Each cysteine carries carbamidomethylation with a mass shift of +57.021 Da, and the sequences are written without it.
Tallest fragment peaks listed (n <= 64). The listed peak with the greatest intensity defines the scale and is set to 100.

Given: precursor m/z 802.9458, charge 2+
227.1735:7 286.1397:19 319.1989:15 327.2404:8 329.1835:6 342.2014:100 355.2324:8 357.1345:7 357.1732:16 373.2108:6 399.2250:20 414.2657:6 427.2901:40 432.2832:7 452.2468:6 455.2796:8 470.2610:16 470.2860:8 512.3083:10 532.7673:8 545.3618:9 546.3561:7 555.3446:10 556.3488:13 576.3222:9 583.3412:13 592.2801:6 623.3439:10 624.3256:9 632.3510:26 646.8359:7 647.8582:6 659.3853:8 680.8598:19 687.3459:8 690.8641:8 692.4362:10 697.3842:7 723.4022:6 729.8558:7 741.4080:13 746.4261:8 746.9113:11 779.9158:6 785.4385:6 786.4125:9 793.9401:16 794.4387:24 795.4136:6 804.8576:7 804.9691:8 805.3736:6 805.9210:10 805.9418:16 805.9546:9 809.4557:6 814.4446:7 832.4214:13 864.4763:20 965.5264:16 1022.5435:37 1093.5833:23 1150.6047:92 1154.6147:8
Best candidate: ILDIGAGTGDFLLTAK
Chance of being right: 65%
Next best: LLDIGAGTGDFLLTAK - 30%
The I/L forms fit the peaks equally well.
Ions assigned under the best match:
| m/z | ion |
|---|---|
| 227.1735 | b(2) |
| 286.1397 | int DIG |
| 319.1989 | y(3) |
| 342.2014 | b(3) |
| 357.1732 | int DIGA |
| 399.2250 | int LDIG |
| 414.2657 | y(4)-H2O |
| 427.2901 | a(4) |
| 432.2832 | y(4) |
| 455.2796 | b(4) |
| 512.3083 | b(5) |
| 545.3618 | y(5) |
| 555.3446 | a(6) |
| 583.3412 | b(6) |
| 623.3439 | y(13)-H2O++ |
| 632.3510 | y(13)++ |
| 680.8598 | y(14)-H2O++ |
| 692.4362 | y(6) |
| 723.4022 | b(8)-H2O |
| 741.4080 | b(8) |
| 793.9401 | precursor-H2O++ |
| 794.4387 | precursor-NH3++ |
| 864.4763 | y(8) |
| 965.5264 | y(9) |
| 1022.5435 | y(10) |
| 1093.5833 | y(11) |
| 1150.6047 | y(12) |

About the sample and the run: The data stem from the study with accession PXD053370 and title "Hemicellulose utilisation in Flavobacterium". The sample analysed here came from Flavobacterium sp. F52. Experimental condition: material: whole cells; medium: minimal A medium with glucose. The enzyme used for digestion was trypsin. The peptides were measured on Orbitrap Fusion.